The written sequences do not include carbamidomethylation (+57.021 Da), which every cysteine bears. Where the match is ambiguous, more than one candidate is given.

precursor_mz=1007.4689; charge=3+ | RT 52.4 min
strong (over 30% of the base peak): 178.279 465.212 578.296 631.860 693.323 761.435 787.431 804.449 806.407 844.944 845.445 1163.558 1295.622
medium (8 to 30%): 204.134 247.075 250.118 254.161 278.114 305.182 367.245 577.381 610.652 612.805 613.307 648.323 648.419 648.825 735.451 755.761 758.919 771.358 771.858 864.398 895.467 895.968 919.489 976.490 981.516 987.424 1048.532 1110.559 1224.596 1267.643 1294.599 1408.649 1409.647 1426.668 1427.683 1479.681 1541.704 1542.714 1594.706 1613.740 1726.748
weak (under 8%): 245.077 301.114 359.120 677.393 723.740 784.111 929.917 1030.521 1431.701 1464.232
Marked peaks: y2 = 204.134; y3 = 305.182; y4 = 465.212; y5 = 578.296; y6 = 693.323; y7 = 806.407; y8 = 919.489; y9 = 1048.532; y10 = 1163.558; y11 = 1294.599; y12 = 1408.649; y13 = 1479.681; y14 = 1594.706; b2 = 254.161; b3 = 367.245; b5 = 577.381; b6 = 648.419; b7 = 735.451; b9 = 981.516; b10 = 1110.559; b11 = 1224.596; b11²⁺ = 612.805; b12²⁺ = 648.323; b13 = 1426.668; b14 = 1541.704; b14²⁺ = 771.358; y9-H2O = 1030.521; b13-NH3 = 1409.647; int. DE = 245.077; int. MD = 247.075; int. DAN = 301.114; int. DEN = 359.120; b11²⁺+i = 613.307; b12²⁺+i = 648.825; b14²⁺+i = 771.858; b13+i = 1427.683; b14+i = 1542.714
Proposed peptide: PRLPLASMDENAMDANMDELLDLCTGK [99%]
PTMs: only the fixed ones
Molecular formula: C124H206N34O45S4
Calculated mass: 3019.3759 Da
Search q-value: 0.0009
From protein: Claspin (CLSPN, Q9HAW4)
Residues: 892-918
Neutral mass: 3019.385 Da
Order taken from the database: P1-R2, P4-L5, M8-D9, G26-K27

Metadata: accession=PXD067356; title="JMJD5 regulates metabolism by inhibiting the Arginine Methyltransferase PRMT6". Species listed for the study: Homo sapiens and Mus musculus. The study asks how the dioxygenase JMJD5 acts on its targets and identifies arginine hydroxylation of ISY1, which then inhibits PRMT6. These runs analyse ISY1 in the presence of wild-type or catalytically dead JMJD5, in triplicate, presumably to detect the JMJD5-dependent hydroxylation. Conditions of this sample: genotype: JMJD5 catalytically dead mutant. Proteins were cut into peptides with trypsin. The peptide ions were fragmented by HCD; the mass spectrometer was Orbitrap Fusion Lumos.